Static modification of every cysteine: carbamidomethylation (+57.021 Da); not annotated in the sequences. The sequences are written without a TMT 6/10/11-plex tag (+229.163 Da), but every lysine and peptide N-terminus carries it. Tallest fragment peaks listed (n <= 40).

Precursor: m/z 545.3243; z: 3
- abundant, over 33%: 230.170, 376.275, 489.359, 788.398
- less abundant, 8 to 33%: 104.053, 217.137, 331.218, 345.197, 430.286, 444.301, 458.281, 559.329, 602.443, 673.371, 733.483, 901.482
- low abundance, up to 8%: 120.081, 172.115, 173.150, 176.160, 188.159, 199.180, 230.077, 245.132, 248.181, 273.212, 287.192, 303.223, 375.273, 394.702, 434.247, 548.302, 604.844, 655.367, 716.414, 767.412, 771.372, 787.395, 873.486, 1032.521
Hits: {"TLN(+0.98)NDIMLIK": "98%"}
Modified residues: deamidation on N3
Elemental formula: C67[13C]8H130N14[15N]2O21S
Monoisotopic mass: 1632.9526 Da
Precursor error: -1.0 ppm
Share of listed intensity explained: 78%
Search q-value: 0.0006
Measured neutral mass: 1632.951 Da
Stretches of unproven order: none
Fragment assignments: b5 (788.398), y1 (376.275), y2 (489.359), whole tag (230.170), y3 (602.443), M immonium (104.053), b3 (559.329), internal IM-CO (217.137), b1 (331.218), b6 (901.482), b2 (444.301), y4 (733.483), b4 (673.371), b7 (1032.521), internal IM (245.132), internal N(+0.98)N (230.077), a6 (873.486), b5-NH3 (771.372), a1 (303.223), b4-H2O (655.367)

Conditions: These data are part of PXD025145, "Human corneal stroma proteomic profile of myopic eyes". The sample comes from Homo sapiens. Conditions of this sample: run type: fraction series; material: corneal stroma tissue (surgical lenticule); clinical group: myopia; tmt channels: low myopia (3 pools) and high myopia (3 pools); fraction: fraction 8. Peptides were produced with trypsin as the protease. Which instrument and fragmentation? Q Exactive and HCD.